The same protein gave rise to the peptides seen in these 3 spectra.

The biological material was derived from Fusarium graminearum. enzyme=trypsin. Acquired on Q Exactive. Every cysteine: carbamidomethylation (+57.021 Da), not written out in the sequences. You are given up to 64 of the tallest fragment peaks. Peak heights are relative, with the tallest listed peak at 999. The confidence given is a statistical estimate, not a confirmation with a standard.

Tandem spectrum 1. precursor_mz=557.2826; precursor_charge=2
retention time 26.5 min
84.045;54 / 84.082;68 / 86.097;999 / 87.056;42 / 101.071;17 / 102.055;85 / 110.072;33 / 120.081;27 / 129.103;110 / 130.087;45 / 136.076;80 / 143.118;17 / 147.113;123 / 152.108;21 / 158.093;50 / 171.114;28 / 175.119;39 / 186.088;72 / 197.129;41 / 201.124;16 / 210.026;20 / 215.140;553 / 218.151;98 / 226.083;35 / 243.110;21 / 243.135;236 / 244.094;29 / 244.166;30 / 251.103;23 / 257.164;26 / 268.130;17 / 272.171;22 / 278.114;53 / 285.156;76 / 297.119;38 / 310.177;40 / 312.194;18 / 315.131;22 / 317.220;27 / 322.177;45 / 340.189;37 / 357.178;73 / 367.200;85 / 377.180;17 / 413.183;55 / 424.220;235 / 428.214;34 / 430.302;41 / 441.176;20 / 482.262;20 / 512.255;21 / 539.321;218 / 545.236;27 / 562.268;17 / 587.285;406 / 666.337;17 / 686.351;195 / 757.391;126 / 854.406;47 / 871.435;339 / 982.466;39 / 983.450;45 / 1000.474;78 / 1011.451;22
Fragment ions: 147.11 y1+, 310.18 y2+, 367.20 y3+, 424.22 y4+, 587.29 y5+, 686.35 y6+, 757.39 y7+, 871.44 y8+, 1000.47 y9+, 243.14 b2+, 357.18 b3+, 428.21 b4+, 129.10 y1-H2O+, 130.09 y1-NH3+, 854.41 y8-NH3+, 982.47 y9-H2O+, 983.45 y9-NH3+, 215.14 a2+, 143.12 int AV-CO, 158.09 int NA-CO, 171.11 int AV, 186.09 int NA, 226.08 int EN-H2O, 244.09 int EN, 278.11 int YGG, 285.16 int NAV, 297.12 int ENA-H2O, 315.13 int ENA, 377.18 int VYGG, 441.18 int YGGY, 84.05 imm E-H2O, 84.08 imm K-NH3, 86.10 imm L/I, 87.06 imm N, 102.06 imm E, 136.08 imm Y
Best candidate: LENAVYGGYK
Chance of being right: 99%

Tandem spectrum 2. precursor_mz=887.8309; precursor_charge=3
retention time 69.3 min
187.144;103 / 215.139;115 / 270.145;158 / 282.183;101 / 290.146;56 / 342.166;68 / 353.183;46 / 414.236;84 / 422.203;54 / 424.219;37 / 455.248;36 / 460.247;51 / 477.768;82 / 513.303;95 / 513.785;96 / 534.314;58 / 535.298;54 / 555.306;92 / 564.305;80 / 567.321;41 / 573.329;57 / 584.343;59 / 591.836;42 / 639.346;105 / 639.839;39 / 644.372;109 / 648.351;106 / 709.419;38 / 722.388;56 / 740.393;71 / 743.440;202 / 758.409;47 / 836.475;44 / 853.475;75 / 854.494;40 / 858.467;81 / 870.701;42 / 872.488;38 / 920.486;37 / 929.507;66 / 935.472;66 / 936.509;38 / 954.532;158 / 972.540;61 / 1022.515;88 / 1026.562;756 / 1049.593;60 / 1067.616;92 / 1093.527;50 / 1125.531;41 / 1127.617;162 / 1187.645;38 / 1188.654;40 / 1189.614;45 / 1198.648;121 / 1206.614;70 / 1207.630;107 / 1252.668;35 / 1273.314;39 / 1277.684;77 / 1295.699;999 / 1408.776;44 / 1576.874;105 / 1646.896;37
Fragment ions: 290.15 y2+, 460.25 y4+, 573.33 y5+, 644.37 y6+, 743.44 y7+, 858.47 y8+, 929.51 y9+, 1026.56 y10+, 513.79 y10++, 1127.62 y11+, 564.31 y11++, 1198.65 y12+, 1295.70 y13+, 648.35 y13++, 1408.78 y14+, 1576.87 y16+, 1188.65 y24++, 215.14 b2+, 414.24 b4+, 513.30 b5+, 584.34 b6+, 758.41 b8+, 972.54 b10+, 555.31 y11-H2O++, 1277.68 y13-H2O+, 639.35 y13-H2O++, 639.84 y13-NH3++, 836.48 y17-H2O++, 567.32 b6-NH3+, 740.39 b8-H2O+, 853.48 b9-H2O+, 954.53 b10-H2O+, 1067.62 b11-H2O+, 187.14 a2+, 270.15 int PAT, 282.18 int LPA
Best candidate: TLAQVASSITLPALPATPADVALAVDR
Chance of being right: 99%

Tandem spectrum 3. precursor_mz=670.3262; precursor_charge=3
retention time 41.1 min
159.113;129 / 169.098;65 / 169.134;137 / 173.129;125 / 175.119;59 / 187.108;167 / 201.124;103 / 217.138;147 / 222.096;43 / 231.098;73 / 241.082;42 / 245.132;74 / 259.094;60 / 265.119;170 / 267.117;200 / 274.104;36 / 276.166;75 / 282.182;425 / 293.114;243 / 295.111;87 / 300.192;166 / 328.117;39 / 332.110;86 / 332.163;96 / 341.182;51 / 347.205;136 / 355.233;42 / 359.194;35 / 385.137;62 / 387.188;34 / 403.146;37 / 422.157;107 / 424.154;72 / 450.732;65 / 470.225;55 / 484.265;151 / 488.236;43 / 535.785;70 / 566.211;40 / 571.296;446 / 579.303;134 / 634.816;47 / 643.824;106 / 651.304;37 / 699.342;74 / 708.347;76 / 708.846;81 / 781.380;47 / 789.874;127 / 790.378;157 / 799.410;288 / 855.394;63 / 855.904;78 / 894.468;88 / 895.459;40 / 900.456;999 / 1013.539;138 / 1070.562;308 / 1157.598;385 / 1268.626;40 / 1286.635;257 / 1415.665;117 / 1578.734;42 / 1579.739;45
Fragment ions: 175.12 y1+, 276.17 y2+, 347.21 y3+, 484.27 y4+, 571.30 y5+, 799.41 y7+, 900.46 y8+, 450.73 y8++, 1013.54 y9+, 1070.56 y10+, 535.79 y10++, 1157.60 y11+, 579.30 y11++, 1286.64 y12+, 643.82 y12++, 1415.67 y13+, 708.35 y13++, 1578.73 y14+, 789.87 y14++, 855.39 y15++, 187.11 b2+, 300.19 b3+, 1268.63 y12-H2O+, 634.82 y12-H2O++, 699.34 y13-H2O++, 169.10 b2-H2O+, 282.18 b3-H2O+, 159.11 a2+, 173.13 int SL-CO, 201.12 int SL, 217.14 int LM-CO, 231.10 int TE, 241.08 int EE-H2O, 245.13 int LM, 259.09 int EE, 265.12 int YE-CO, 267.12 int MY-CO, 274.10 int ESG, 293.11 int YE, 295.11 int MY, 332.16 int SLM, 359.19 int SGIT, 387.19 int ESGI, 403.15 int EESG, 422.16 int YEE, 424.15 int MYE, 708.85 y13++ isotope, 790.38 y14++ isotope, 1579.74 y14+ isotope
Best candidate: VSLMYEESGITEVSHATR
Chance of being right: 99%

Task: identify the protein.
Cytochrome P450 (FUG_LOCUS179107, A0A4E9DU91, Gibberella zeae).

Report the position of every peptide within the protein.
TLAQVASSITLPALPATPADVALAVDR (789-815), VSLMYEESGITEVSHATR (824-841), LENAVYGGYK (982-991).

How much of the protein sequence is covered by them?
Of 1012 residues, they cover 55 (5%).